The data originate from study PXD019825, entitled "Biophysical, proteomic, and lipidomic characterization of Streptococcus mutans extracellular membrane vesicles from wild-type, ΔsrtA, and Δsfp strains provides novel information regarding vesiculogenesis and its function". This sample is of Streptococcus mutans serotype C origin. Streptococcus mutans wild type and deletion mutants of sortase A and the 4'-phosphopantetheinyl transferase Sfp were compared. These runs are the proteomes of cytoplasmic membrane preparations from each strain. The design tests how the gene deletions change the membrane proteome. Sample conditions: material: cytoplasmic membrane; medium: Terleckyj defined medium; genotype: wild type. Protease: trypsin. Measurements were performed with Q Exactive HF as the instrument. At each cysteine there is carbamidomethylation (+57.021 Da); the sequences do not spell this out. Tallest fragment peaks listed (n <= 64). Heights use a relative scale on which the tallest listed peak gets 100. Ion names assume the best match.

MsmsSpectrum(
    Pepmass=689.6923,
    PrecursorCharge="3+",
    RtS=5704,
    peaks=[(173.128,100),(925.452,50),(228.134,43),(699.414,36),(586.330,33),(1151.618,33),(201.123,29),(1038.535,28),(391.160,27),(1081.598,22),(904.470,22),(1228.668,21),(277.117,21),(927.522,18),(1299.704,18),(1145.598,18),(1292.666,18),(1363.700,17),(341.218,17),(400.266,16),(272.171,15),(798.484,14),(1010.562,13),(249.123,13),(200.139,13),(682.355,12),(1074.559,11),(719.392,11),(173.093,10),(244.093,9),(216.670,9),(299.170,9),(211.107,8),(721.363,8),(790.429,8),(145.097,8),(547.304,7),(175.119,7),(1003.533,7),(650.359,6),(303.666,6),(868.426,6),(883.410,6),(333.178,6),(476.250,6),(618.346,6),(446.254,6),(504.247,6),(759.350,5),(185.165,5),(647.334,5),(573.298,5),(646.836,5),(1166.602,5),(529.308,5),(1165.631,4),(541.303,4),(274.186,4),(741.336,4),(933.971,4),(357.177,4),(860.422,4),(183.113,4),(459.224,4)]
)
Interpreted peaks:
  175.12 y1 +R
  272.17 y2 +P
  400.27 y3 +K
  529.31 y4 +E
  586.33 y5 +G
  699.41 y6 +I
  798.48 y7 +V
  927.52 y8 +E
  1074.56 y9 +M(ox)
  1145.60 y10 +A
  573.30 y10^2
  1292.67 y11 +F
  646.84 y11^2
  1363.70 y12 +A
  682.36 y12^2
  933.97 y16^2
  201.12 b2 +TV
  1010.56 y9-CH4SO
  1081.60 y10-CH4SO
  541.30 y10-CH4SO^2
  1228.67 y11-CH4SO
  1299.70 y12-CH4SO
  650.36 y12-CH4SO^2
  925.45 y16-NH3^2
  183.11 b2-H2O
  459.22 b4-H2O
  173.13 a2
  200.14 internal-NI-CO
  228.13 internal-NI
  244.09 internal-EN
  249.12 internal-FE-CO
  277.12 internal-FE
  299.17 internal-NIA
  357.18 internal-ENI
  391.16 internal-FEN
  504.25 internal-FENI
  647.33 y11^2 iso1
Peptide call: TVFENIAFAM(ox)EVIGEKPR 99%
Mods: oxidation on M10
Monoisotopic mass: 2066.0507 Da
Precursor error: +2.1 ppm
Share of listed intensity explained: 72%
Cleavages seen: 13 of 17
Taxon: Streptococcus mutans
Measured neutral mass: 2066.055 Da
Residues whose order the peaks leave open: T1-V2, F3-I6